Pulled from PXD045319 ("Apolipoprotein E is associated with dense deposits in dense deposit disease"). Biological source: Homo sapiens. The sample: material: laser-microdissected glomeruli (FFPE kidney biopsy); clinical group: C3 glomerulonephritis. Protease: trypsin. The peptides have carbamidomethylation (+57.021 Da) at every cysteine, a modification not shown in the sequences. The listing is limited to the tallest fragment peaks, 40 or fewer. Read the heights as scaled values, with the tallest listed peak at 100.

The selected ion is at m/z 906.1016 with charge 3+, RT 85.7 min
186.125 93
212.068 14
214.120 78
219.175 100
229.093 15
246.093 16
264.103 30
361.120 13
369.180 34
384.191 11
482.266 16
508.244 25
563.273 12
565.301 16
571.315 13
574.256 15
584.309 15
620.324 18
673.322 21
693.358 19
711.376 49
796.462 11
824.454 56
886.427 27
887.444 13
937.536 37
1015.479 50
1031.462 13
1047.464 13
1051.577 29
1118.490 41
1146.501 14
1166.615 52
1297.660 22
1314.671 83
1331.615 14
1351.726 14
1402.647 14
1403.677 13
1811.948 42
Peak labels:
* 264.103 = y2 +NM
* 1314.671 = y12
* 214.120 = b2 +NV
* 574.256 = b6
* 673.322 = b7 +V
* 886.427 = b9 +NV
* 1015.479 = b10 +E
* 1146.501 = b11 +M
* 1331.615 = b13 +NA
* 1402.647 = b14 +A
* 246.093 = y2-H2O
* 361.120 = y3-NH3
* 1297.660 = y12-NH3
* 384.191 = b4-H2O
* 186.125 = a2
* 229.093 = int. NN
* 369.180 = int. PGVD
* 482.266 = int. PGVDL
ID: NVSTGDVNVEMNAAPGVDLTQLLNNM [high, 90%]
Modifications: none
Monoisotopic mass: 2715.2844 Da
Precursor error: -0.5 ppm
Backbone bonds with an ion: 9 of 25
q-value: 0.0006
Termini: one end was not made by the enzyme